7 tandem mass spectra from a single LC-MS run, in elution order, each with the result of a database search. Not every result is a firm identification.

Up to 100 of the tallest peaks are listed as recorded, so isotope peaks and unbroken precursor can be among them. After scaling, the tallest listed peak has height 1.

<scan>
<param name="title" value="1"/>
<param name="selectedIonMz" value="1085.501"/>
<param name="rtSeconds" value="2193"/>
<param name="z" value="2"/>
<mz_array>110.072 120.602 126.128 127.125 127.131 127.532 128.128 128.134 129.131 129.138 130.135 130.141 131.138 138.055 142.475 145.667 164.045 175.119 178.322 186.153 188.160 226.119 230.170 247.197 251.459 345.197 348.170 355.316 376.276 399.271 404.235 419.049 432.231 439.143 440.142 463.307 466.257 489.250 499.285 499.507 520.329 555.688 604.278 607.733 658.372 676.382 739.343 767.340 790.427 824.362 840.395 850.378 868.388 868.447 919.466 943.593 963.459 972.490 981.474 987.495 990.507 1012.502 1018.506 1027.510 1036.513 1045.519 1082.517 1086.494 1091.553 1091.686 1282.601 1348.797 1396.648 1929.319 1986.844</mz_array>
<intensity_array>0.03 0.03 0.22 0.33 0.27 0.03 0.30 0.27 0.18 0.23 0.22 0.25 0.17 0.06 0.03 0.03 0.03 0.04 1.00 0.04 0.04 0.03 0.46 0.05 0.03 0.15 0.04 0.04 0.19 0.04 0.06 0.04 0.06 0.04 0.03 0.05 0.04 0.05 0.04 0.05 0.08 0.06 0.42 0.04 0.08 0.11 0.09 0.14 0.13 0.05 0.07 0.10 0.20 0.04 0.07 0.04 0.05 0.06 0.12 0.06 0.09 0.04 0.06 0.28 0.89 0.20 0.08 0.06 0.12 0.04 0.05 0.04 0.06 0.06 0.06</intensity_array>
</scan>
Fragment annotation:
376.276: y1 +K[TMT6plex]
463.307: y2 +S
520.329: y3 +G
345.197: b1 +[TMT6plex]-D
432.231: b2 +S
489.250: b3 +G
604.278: b4 +D
767.340: b5 +Y
868.388: b6 +T
981.474: b7 +I
1082.517: b8 +T
1282.601: b10 +AE
1396.648: b11 +N
676.382: y5-H3PO4
790.427: y6-H3PO4
919.466: y7-H3PO4
990.507: y8-H3PO4
1091.553: y9-H3PO4
850.378: b6-H2O
963.459: b7-H2O
404.235: a2
739.343: a5
840.395: a6
1036.513: p-H3PO4^2
230.170: tag ion
126.128: reporter
127.125: reporter
127.131: reporter
128.128: reporter
128.134: reporter
129.131: reporter
129.138: reporter
130.135: reporter
130.141: reporter
131.138: reporter
Possible sequences: {"[TMT6plex]-DSGDYTITAENSS[Phospho]GSK[TMT6plex]": "65%", "[TMT6plex]-DSGDYTITAENS[Phospho]SGSK[TMT6plex]": "30%"}
Organism: Mus musculus

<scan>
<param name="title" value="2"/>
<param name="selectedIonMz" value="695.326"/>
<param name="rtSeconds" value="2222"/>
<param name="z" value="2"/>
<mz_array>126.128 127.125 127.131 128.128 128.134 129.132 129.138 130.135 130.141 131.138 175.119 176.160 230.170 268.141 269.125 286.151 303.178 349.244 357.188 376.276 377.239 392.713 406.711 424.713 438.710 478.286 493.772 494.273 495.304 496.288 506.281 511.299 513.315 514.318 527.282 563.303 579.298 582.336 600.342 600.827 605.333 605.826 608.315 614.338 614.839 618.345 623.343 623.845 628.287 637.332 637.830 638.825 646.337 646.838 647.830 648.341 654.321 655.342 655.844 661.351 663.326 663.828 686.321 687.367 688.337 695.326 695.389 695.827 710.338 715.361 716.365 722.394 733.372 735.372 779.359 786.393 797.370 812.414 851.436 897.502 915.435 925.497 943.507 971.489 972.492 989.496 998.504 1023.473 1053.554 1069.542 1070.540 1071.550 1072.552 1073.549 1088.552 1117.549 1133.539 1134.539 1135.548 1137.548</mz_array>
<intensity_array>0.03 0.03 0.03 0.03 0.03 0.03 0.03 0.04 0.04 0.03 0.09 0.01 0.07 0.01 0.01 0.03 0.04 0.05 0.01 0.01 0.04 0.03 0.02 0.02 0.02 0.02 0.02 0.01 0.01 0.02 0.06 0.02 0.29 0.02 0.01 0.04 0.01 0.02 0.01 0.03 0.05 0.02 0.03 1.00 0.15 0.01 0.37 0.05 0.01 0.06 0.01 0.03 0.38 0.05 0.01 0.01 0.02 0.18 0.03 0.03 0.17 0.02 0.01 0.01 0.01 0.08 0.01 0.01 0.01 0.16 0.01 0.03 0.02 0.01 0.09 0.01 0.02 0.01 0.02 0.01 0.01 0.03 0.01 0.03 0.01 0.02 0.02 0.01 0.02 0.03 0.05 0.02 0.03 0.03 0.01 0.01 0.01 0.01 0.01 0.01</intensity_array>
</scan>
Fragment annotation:
175.119: y1 +R
303.178: y2 +Q
513.315: y4 +PL
377.239: b1 +[TMT6plex]-F
506.281: b2 +E
563.303: b3 +G
710.338: b4 +M[Oxidation]
286.151: y2-NH3
495.304: y4-H2O
496.288: y4-NH3
582.336: y5-H3PO4
786.393: y7-H3PO4
915.435: y8-H3PO4
779.359: b5-H3PO4
989.496: b7-H3PO4
1023.473: b7-CH4SO
1117.549: b8-H3PO4
349.244: a1
478.286: a2
646.337: p-H3PO4^2
663.326: p-CH4SO^2
686.321: p-H2O^2
695.326: p^2
230.170: tag ion
126.128: reporter
127.125: reporter
127.131: reporter
128.128: reporter
128.134: reporter
129.132: reporter
129.138: reporter
130.135: reporter
130.141: reporter
131.138: reporter
514.318: y4 isotope
646.838: p-H3PO4^2 isotope
663.828: p-CH4SO^2 isotope
695.827: p^2 isotope
Possible sequences: {"[TMT6plex]-FEGM[Oxidation]S[Phospho]PLQR": "99%"}
Modifications: a TMT 6/10/11-plex tag on the N-terminus, oxidation on M4 and phosphorylation on S5
Backbone bonds with an ion: 7 of 8
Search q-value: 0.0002
Organism: Mus musculus

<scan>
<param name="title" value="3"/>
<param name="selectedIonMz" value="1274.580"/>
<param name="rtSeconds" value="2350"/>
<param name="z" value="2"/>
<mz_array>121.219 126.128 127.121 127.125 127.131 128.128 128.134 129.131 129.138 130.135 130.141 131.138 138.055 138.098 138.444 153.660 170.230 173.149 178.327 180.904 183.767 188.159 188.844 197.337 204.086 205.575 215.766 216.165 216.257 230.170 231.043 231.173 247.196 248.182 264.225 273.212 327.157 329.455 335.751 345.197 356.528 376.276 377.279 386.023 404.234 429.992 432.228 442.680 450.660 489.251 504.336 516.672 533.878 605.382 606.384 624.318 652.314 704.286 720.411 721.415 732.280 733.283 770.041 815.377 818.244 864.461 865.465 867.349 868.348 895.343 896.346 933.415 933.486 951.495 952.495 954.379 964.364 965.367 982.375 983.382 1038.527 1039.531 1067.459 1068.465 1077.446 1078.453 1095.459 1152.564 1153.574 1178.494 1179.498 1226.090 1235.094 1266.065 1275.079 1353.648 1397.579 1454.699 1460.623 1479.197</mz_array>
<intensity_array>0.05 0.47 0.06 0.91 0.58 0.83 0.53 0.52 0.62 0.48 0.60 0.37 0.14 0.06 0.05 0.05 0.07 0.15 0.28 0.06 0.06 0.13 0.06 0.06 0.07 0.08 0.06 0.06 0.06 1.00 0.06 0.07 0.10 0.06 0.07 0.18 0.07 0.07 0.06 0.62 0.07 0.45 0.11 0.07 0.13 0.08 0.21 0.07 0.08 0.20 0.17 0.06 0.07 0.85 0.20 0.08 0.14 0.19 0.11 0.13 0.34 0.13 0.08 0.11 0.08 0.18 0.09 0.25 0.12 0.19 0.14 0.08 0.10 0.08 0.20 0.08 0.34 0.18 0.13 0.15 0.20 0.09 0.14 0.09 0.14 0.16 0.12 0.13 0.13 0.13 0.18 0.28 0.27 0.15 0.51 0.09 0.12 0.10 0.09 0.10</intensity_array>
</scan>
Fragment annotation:
376.276: y1 +K[TMT6plex]
504.336: y2 +Q
605.382: y3 +T
720.411: y4 +D
864.461: y6 +GS
951.495: y7 +S
1038.527: y8 +S
1152.564: y9 +N
345.197: b1 +[TMT6plex]-D
432.228: b2 +S
489.251: b3 +G
732.280: b4 +Y[Phospho]
895.343: b5 +Y
982.375: b6 +S
1095.459: b7 +L
933.486: y7-H2O
964.364: b6-H2O
1077.446: b7-H2O
1178.494: b8-H2O
404.234: a2
704.286: a4
867.349: a5
954.379: a6
1067.459: a7
1266.065: p-NH3^2
230.170: tag ion
126.128: reporter
127.121: reporter
127.125: reporter
127.131: reporter
128.128: reporter
128.134: reporter
129.131: reporter
129.138: reporter
130.135: reporter
130.141: reporter
131.138: reporter
231.173: tag ion isotope
377.279: y1 isotope
606.384: y3 isotope
733.283: b4 isotope
865.465: y6 isotope
868.348: a5 isotope
896.346: b5 isotope
965.367: b6-H2O isotope
983.382: b6 isotope
1039.531: y8 isotope
1068.465: a7 isotope
1078.453: b7-H2O isotope
1153.574: y9 isotope
1179.498: b8-H2O isotope
Possible sequences: {"[TMT6plex]-DSGY[Phospho]YSLTAENSSGSDTQK[TMT6plex]": "65%", "[TMT6plex]-DSGYY[Phospho]SLTAENSSGSDTQK[TMT6plex]": "35%"}
Organism: Mus musculus

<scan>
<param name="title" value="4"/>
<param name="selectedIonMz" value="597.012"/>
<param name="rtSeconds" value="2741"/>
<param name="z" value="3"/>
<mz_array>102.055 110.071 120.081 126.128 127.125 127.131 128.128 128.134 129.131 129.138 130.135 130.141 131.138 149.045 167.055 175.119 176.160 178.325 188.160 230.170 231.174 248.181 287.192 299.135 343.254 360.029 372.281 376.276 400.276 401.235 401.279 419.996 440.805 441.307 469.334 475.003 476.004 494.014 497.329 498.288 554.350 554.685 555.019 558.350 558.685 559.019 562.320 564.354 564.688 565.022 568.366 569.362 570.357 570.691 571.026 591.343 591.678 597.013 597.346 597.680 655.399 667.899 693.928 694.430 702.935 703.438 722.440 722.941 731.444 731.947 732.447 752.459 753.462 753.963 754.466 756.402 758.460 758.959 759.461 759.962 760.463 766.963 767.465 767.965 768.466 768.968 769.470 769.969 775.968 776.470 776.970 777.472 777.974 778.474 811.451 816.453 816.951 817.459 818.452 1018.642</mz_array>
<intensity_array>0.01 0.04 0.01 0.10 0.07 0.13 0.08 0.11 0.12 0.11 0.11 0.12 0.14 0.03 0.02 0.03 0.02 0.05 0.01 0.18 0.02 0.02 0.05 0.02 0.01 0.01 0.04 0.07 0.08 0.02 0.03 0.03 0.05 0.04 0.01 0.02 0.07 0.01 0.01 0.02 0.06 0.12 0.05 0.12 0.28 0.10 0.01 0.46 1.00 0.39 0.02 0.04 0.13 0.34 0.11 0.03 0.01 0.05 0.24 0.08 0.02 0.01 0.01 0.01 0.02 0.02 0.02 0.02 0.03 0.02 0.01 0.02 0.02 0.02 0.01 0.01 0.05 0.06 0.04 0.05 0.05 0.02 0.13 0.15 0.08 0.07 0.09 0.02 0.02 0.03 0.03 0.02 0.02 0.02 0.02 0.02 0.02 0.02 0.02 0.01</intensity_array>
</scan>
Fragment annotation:
376.276: y1 +K[TMT6plex]
440.805: y3^2 +FK[TMT6plex]
287.192: b1 +[TMT6plex]-G
497.329: b3 +PL
568.366: b4 +A
655.399: b5 +S
702.935: y9-H3PO4^2
811.451: b7-H3PO4
469.334: a3
564.354: p-H3PO4^3
591.343: p-NH3^3
597.013: p^3
120.081: imm F
230.170: tag ion
126.128: reporter
127.125: reporter
127.131: reporter
128.128: reporter
128.134: reporter
129.131: reporter
129.138: reporter
130.135: reporter
130.141: reporter
131.138: reporter
231.174: tag ion isotope
441.307: y3^2 isotope
591.678: p-NH3^3 isotope
703.438: y9-H3PO4^2 isotope
Possible sequences: {"[TMT6plex]-GPLASS[Phospho]SFK[TMT6plex]K[TMT6plex]": "45%", "[TMT6plex]-GPLASSS[Phospho]FK[TMT6plex]K[TMT6plex]": "45%"}
Organism: Mus musculus

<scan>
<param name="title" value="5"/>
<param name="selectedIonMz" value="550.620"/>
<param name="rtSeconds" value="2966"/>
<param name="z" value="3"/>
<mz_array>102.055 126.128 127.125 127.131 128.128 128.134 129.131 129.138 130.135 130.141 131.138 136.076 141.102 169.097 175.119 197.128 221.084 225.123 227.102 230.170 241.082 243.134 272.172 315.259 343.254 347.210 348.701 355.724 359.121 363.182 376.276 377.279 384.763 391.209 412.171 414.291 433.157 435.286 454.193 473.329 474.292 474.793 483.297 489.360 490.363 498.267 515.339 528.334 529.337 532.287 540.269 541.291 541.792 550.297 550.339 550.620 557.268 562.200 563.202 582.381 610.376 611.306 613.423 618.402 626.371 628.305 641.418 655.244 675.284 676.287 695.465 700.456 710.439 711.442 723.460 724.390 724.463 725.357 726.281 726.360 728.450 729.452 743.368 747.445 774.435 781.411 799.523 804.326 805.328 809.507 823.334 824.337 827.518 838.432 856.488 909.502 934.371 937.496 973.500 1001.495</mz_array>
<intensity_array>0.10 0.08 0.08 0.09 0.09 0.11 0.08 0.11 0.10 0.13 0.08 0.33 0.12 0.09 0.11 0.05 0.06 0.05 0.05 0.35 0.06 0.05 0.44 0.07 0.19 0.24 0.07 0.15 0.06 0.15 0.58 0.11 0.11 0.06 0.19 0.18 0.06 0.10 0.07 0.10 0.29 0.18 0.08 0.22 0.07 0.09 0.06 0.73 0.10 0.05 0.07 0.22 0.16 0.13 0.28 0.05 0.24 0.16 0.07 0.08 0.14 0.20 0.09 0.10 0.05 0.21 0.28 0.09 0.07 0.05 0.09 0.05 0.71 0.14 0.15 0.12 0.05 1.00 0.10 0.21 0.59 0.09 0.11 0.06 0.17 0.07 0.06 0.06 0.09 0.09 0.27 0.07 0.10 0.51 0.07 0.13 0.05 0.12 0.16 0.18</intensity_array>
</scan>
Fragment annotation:
175.119: y1 +R
272.172: y2 +P
655.244: y5 +SES[Phospho]
726.281: y6 +A
823.334: y7 +P
412.171: y7^2
343.254: b1 +[TMT6plex]-L
414.291: b2 +A
528.334: b3 +N
641.418: b4 +I
728.450: b5 +S
827.518: b6 +V
557.268: y5-H3PO4
628.305: y6-H3PO4
725.357: y7-H3PO4
805.328: y7-H2O
363.182: y7-H3PO4^2
710.439: b5-H2O
809.507: b6-H2O
315.259: a1
613.423: a4
700.456: a5
799.523: a6
550.620: p^3
141.102: internal PA-CO
169.097: internal PA
197.128: internal VP
102.055: imm E
230.170: tag ion
126.128: reporter
127.125: reporter
127.131: reporter
128.128: reporter
128.134: reporter
129.131: reporter
129.138: reporter
130.135: reporter
130.141: reporter
131.138: reporter
529.337: b3 isotope
711.442: b5-H2O isotope
726.360: y7-H3PO4 isotope
729.452: b5 isotope
824.337: y7 isotope
Possible sequences: {"[TMT6plex]-LANISVPASES[Phospho]PR": "98%"}
Modifications: a TMT 6/10/11-plex tag on the N-terminus and phosphorylation on S11
Backbone bonds with an ion: 10 of 12
Organism: Mus musculus

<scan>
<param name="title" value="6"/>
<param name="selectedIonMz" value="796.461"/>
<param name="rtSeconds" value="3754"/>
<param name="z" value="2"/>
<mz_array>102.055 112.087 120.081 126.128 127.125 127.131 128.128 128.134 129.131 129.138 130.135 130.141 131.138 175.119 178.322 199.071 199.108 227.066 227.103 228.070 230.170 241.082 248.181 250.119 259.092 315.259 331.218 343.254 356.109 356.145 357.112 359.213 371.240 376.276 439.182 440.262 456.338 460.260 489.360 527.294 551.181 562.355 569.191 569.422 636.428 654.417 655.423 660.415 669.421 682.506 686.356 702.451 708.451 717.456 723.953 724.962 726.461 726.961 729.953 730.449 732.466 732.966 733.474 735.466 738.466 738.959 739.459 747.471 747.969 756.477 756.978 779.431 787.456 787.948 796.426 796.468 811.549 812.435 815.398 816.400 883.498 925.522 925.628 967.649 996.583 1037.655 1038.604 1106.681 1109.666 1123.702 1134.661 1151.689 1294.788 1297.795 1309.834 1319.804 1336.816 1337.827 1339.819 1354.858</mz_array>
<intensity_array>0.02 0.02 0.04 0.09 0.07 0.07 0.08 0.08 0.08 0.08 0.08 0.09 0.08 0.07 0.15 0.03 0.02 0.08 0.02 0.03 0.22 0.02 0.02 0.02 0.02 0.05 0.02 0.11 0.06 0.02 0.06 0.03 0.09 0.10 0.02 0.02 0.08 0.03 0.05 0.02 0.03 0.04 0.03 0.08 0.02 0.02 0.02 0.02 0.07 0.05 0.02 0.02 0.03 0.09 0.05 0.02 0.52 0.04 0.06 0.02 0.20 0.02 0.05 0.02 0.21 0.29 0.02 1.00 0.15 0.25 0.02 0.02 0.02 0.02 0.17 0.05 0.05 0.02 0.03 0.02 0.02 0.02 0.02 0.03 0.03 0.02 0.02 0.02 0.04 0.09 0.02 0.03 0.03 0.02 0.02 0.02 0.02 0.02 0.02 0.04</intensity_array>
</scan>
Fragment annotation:
175.119: y1 +R
371.240: y3 +PV
343.254: b1 +[TMT6plex]-L
456.338: b2 +L
569.422: b3 +L
682.506: b4 +L
811.549: b5 +E
967.649: b6 +R
440.262: y4-H3PO4
527.294: y5-H3PO4
812.435: y7-H3PO4
925.522: y8-H3PO4
1038.604: y9-H3PO4
1151.689: y10-H3PO4
1037.655: b7-NH3
1123.702: b8-H3PO4
562.355: b8-H3PO4^2
660.415: b10-H3PO4^2
315.259: a1
747.471: p-H3PO4^2
787.456: p-H2O^2
787.948: p-NH3^2
102.055: imm E
112.087: imm R-NH3
230.170: tag ion
126.128: reporter
127.125: reporter
127.131: reporter
128.128: reporter
128.134: reporter
129.131: reporter
129.138: reporter
130.135: reporter
130.141: reporter
131.138: reporter
747.969: p-H3PO4^2 isotope
Possible sequences: {"[TMT6plex]-LLLLERSS[Phospho]PVR": "99%"}
Modifications: a TMT 6/10/11-plex tag on the N-terminus and phosphorylation on S8
Backbone bonds with an ion: 8 of 10
Organism: Mus musculus

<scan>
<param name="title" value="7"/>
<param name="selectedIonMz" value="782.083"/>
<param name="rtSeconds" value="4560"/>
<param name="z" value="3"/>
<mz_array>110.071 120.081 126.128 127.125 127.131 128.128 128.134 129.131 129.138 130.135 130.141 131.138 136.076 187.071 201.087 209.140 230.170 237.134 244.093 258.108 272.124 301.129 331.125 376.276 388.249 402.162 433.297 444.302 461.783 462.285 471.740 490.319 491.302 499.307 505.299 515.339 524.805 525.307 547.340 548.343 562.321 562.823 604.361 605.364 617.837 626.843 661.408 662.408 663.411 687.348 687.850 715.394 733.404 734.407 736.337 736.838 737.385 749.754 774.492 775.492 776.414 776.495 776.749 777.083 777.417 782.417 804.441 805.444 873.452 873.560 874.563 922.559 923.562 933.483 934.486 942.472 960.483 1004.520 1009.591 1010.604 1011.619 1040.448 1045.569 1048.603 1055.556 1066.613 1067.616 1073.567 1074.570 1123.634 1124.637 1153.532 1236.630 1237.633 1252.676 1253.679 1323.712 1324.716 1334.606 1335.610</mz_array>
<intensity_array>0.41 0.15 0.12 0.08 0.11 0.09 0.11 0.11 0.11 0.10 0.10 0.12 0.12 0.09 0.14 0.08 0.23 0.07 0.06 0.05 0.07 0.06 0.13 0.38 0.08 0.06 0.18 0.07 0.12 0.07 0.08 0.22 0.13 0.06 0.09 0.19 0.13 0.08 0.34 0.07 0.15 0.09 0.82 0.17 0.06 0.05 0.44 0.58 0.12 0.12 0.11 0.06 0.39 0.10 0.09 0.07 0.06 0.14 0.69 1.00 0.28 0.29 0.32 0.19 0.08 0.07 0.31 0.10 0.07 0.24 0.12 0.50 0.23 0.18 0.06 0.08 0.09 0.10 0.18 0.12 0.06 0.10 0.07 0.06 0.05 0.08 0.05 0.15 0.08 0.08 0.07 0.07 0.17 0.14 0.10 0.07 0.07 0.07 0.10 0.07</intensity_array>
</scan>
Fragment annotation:
376.276: y1 +K[TMT6plex]
491.302: y2 +D
661.408: y4 +GL
774.492: y5 +L
873.560: y6 +V
1334.606: b10
736.337: b11^2 +H
499.307: b3-H3PO4
873.452: b7-H3PO4
960.483: b8-H3PO4
1040.448: b8-H2O
1073.567: b9-H3PO4
1153.532: b9-H2O
1236.630: b10-H3PO4
687.348: b11-H3PO4^2
110.071: imm H
136.076: imm Y
230.170: tag ion
126.128: reporter
127.125: reporter
127.131: reporter
128.128: reporter
128.134: reporter
129.131: reporter
129.138: reporter
130.135: reporter
130.141: reporter
131.138: reporter
687.850: b11-H3PO4^2 isotope
736.838: b11^2 isotope
874.563: y6 isotope
1074.570: b9-H3PO4 isotope
1237.633: b10-H3PO4 isotope
1335.610: b10 isotope
Possible sequences: {"[TMT6plex]-SLS[Phospho]TSGESLYHVLGLDK[TMT6plex]": "60%", "[TMT6plex]-SLSTS[Phospho]GESLYHVLGLDK[TMT6plex]": "15%", "[TMT6plex]-SLST[Phospho]SGESLYHVLGLDK[TMT6plex]": "15%"}
Organism: Mus musculus

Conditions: Taxonomy: Mus musculus. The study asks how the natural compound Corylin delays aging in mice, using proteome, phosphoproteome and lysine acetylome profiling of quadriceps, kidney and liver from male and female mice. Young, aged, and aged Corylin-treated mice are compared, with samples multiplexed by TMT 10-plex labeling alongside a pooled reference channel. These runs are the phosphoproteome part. Sample conditions: strain: C57BL/6J; material: quadriceps muscle; extract: TiO2 phosphopeptide enrichment (acetyl-lysine flow-through); sex: male; mixed groups: young, aged, aged + Corylin, pooled reference. Proteolysis was carried out with trypsin. Acquisition instrument: Orbitrap Fusion Lumos.